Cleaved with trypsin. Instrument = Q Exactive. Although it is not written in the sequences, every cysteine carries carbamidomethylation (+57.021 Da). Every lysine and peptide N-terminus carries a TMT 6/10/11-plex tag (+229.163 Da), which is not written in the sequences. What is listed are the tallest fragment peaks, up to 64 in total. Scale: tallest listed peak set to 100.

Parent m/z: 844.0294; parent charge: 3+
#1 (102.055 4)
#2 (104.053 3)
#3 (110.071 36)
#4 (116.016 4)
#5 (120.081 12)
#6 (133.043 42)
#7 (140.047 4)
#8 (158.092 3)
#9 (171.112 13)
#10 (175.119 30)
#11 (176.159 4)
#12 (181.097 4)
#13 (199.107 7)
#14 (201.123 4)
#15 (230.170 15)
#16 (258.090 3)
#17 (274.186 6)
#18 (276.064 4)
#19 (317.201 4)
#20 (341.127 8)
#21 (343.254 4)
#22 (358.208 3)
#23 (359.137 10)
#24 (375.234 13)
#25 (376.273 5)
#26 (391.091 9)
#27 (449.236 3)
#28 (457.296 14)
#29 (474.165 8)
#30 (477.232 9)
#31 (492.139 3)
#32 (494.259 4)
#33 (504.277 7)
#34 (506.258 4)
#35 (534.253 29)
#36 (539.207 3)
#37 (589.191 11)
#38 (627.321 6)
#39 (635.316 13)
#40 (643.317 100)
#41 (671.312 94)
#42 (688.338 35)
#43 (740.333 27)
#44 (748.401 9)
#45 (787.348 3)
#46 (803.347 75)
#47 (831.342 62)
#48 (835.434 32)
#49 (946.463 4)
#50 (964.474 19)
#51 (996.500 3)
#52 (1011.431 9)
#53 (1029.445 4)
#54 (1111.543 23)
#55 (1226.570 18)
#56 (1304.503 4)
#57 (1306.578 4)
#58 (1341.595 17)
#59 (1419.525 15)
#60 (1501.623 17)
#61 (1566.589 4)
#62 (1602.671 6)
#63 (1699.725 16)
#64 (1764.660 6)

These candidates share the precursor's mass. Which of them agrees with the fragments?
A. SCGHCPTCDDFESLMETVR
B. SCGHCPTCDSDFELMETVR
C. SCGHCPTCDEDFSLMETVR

A
b and y ions with a match: 23 for A, 18 for B and 19 for C.

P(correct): 0.99
Ion assignments: imm. E at 102.055; imm. M at 104.053; imm. H at 110.071; imm. F at 120.081; imm. C(cam) at 133.043; y1-NH3 at 158.092; internal PT-CO at 171.112; y1 at 175.119; internal PT-H2O at 181.097; internal PT at 199.107; internal SL at 201.123; whole tag at 230.170; internal CP at 258.090; y2 at 274.186; internal CD at 276.064; b1 at 317.201; internal CPT-H2O at 341.127; y3-NH3 at 358.208; internal CPT at 359.137; y3 at 375.234; internal CDD at 391.091; a2 at 449.236; internal PTCD at 474.165; b2 at 477.232; internal TCDD at 492.139; y4 at 504.277; a3 at 506.258; b3 at 534.253; internal PTCDD at 589.191; y5 at 635.316; a4 at 643.317; b4 at 671.312; y6 at 748.401; a5 at 803.347; b5 at 831.342; y7 at 835.434; y8-H2O at 946.463; y8 at 964.474; b7-H2O at 1011.431; b7 at 1029.445; y9 at 1111.543; y10 at 1226.570; b9 at 1304.503; y11 at 1341.595; b10 at 1419.525; y12 at 1501.623; b11 at 1566.589; y13 at 1602.671; y14 at 1699.725; b13-H2O at 1764.660